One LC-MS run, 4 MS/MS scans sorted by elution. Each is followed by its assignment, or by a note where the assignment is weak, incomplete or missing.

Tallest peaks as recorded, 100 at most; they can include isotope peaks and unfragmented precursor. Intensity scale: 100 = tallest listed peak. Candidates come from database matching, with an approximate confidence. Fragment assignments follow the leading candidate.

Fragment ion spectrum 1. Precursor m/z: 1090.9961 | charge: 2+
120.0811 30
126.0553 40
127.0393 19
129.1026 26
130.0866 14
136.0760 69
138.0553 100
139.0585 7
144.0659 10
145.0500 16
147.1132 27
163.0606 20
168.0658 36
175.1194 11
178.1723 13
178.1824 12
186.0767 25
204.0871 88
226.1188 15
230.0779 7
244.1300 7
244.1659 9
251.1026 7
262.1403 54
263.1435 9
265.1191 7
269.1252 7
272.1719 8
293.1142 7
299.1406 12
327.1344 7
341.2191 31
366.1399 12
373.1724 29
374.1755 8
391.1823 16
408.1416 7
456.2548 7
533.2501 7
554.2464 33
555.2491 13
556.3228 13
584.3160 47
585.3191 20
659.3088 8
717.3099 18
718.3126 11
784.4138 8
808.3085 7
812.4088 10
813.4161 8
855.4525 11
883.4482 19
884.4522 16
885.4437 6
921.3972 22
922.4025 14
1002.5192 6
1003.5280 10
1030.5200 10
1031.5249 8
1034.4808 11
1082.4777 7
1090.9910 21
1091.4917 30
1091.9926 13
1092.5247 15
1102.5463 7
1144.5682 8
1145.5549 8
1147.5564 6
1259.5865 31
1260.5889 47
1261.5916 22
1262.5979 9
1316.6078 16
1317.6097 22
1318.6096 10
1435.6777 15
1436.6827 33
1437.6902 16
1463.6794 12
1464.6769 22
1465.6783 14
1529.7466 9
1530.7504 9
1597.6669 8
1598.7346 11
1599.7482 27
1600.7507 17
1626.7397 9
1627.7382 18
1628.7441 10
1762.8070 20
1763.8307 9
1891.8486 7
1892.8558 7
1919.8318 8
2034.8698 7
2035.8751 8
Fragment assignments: 136.0760 imm. Y, 262.1403 y2, 1260.5889 b11 M+1, 584.3160 b5, 554.2464 y4, 1436.6827 a13 M+1, 1259.5865 b11, 120.0811 imm. F, 373.1724 y3-18, 1599.7482 a14 M+1, 147.1132 y1, 129.1026 y1-18, 921.3972 y7, 1317.6097 b12 M+1, 1464.6769 b13 M+1, 1261.5916 b11 M+2, 585.3191 b5 M+1, 883.4482 b8, 1627.7382 b14 M+1, 717.3099 y5, 1600.7507 a14 M+2, 1316.6078 b12, 391.1823 y3, 884.4522 b8 M+1, 1437.6902 a13 M+2, 1435.6777 a13, 922.4025 y7 M+1, 130.0866 y1-17, 1465.6783 b13 M+2, 555.2491 y4 M+1, 556.3228 a5, 1463.6794 b13, 1598.7346 a14, 718.3126 y5 M+1, 855.4525 a8, 1318.6096 b12 M+2, 812.4088 b7, 1030.5200 b9, 1003.5280 a9 M+1, 1628.7441 b14 M+2, 1262.5979 b11 M+3, 263.1435 y2 M+1, 1626.7397 b14, 374.1755 y3-18 M+1, 813.4161 b7 M+1, 1144.5682 b10, 784.4138 a7, 1031.5249 b9 M+1, 408.1416 YED internal, 456.2548 b4, 244.1300 y2-18, 269.1252 b2-17, 1002.5192 a9
Likeliest peptide: ERGLQPMAFNDGFYYEDK picked at isotope +1
Est. probability: 0.50
Also possible: ERGLQPMAFN[Deamidated]DGFYYEDK (confidence 0.40)
A deamidated peptide is hard to tell from a heavier isotope of the unmodified one.

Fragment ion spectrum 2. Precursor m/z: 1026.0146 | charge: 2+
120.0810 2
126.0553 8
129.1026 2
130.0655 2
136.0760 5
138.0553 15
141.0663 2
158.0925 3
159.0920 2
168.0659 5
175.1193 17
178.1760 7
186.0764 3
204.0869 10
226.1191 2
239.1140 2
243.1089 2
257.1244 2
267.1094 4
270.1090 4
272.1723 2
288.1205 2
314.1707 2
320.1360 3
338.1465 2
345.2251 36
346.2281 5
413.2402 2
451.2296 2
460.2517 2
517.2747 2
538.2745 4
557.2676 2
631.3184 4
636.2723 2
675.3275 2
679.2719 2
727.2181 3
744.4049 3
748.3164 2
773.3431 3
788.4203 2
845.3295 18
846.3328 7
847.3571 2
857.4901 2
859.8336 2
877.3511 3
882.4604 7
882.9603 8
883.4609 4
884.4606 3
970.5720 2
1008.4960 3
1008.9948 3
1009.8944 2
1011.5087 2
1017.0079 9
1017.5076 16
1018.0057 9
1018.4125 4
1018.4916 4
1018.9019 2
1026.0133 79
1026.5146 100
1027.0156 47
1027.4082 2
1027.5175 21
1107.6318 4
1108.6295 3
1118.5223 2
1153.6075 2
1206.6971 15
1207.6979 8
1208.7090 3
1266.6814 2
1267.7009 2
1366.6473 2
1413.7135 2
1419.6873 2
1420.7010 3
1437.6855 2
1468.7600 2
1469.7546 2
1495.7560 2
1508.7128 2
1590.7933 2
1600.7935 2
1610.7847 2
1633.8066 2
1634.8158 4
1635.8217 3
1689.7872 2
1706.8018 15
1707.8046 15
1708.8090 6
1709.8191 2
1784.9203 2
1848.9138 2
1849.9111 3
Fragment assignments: 1026.5146 prec^2 M+1, 1026.0133 prec^2, 1027.0156 prec^2 M+2, 345.2251 y3, 1027.5175 prec^2 M+3, 845.3295 b8, 175.1193 y1, 1017.5076 prec-17^2, 1206.6971 y11, 1706.8018 b16, 1707.8046 b16 M+1, 1017.0079 prec-18^2, 1018.0057 prec-17^2 M+1, 1207.6979 y11 M+1, 882.9603 y16^2 M+1, 846.3328 b8 M+1, 882.4604 y16^2, 1708.8090 b16 M+2, 346.2281 y3 M+1, 136.0760 imm. Y, 270.1090 b3-18, 631.3184 y6, 1107.6318 y10, 883.4609 y16^2 M+2, 744.4049 y7, 158.0925 y1-17, 1420.7010 b13, 1208.7090 y11 M+2, 1108.6295 y10 M+1, 970.5720 y9, 857.4901 y8, 1413.7135 y13-17, 557.2676 y5-17, 1689.7872 b16-17, 1709.8191 b16 M+3, 288.1205 b3, 1633.8066 y15-17, 460.2517 y4, 141.0663 b2-18
Likeliest peptide: ASELGYSDVHLLLGNDGLR plus a sodium ion in place of a proton (+21.982 Da), site not determined
Est. probability: 0.90

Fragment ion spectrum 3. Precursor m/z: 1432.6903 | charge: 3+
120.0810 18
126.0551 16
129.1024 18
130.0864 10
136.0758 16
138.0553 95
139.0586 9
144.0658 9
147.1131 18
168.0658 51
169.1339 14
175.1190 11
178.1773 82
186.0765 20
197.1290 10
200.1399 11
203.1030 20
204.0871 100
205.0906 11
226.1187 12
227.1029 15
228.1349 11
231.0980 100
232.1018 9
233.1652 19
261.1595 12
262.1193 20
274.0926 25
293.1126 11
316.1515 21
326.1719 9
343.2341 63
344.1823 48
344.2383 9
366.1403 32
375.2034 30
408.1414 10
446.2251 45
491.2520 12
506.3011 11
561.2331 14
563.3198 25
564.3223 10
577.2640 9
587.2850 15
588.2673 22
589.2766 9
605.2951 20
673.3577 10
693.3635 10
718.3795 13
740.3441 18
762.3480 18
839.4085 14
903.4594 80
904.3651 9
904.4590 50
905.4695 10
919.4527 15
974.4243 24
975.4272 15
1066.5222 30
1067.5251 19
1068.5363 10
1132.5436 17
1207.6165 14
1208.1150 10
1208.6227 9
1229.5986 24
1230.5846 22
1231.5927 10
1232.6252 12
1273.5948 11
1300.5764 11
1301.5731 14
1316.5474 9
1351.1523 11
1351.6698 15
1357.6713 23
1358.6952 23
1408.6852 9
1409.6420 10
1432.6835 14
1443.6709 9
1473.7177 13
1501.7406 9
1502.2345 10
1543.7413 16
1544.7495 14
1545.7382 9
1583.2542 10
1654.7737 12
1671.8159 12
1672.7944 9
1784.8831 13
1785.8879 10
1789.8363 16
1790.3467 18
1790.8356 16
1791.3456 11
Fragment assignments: 231.0980 b2, 903.4594 y8, 343.2341 y3, 904.4590 y8 M+1, 344.1823 b3, 375.2034 IFN internal, 1066.5222 y9, 563.3198 y5, 1229.5986 y10, 1357.6713 y11, 588.2673 b5-17, 605.2951 b5, 203.1030 a2, 1067.5251 y9 M+1, 129.1024 y1-18, 120.0810 imm. F, 1790.3467 y32^2 M+1, 147.1131 y1, 1132.5436 b10, 1789.8363 y32^2, 136.0758 imm. Y, 1790.8356 y32^2 M+2, 1543.7413 y13, 587.2850 b5-18, 1432.6835 prec^3, 1544.7495 y13 M+1, 561.2331 PNEGY internal, 718.3795 b6, 1784.8831 y15, 1671.8159 y14, 491.2520 b4, 1654.7737 y14-17, 506.3011 y4, 1791.3456 y32^2 M+3, 905.4695 y8 M+2, 1068.5363 y9 M+2, 130.0864 y1-17, 408.1414 DEY internal, 564.3223 y5 M+1, 1785.8879 y15 M+1, 326.1719 b3-18, 344.2383 y3 M+1, 232.1018 b2 M+1
Likeliest peptide: TEIFNIGLDEYAN[Deamidated]DATDAKGWSVLQADKYYPNEGYPVK
Est. probability: 0.30
Also possible: TEIFNIGLDEYANDATDAKGWSVLQ[Deamidated]ADKYYPNEGYPVK (confidence 0.15)
Positional isomers that this scan does not fully resolve.

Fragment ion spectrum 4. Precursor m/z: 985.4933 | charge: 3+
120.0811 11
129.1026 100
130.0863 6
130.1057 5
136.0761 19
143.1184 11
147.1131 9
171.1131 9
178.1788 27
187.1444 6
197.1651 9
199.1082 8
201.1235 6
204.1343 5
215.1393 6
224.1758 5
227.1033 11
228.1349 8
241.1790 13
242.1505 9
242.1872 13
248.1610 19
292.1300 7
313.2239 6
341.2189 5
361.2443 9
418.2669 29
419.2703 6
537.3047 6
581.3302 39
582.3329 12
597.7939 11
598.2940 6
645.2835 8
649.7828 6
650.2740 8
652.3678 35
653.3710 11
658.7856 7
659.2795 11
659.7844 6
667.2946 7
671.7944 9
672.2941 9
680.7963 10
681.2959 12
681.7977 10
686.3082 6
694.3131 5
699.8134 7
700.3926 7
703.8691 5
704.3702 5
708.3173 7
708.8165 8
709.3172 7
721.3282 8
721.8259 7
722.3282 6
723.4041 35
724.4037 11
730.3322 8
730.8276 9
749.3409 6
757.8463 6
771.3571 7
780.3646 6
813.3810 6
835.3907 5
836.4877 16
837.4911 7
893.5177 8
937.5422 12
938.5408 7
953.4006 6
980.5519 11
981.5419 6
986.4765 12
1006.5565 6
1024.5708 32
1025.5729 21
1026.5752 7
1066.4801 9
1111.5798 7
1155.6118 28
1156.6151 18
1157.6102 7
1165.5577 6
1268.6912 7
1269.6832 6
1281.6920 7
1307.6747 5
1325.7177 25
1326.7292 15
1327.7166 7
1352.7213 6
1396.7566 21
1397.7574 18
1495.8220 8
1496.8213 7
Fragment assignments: no ion series assigned
Likeliest peptide: unassigned

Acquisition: Proteins were proteolysed with trypsin. Instrument: Orbitrap Fusion Lumos; fragmentation: HCD.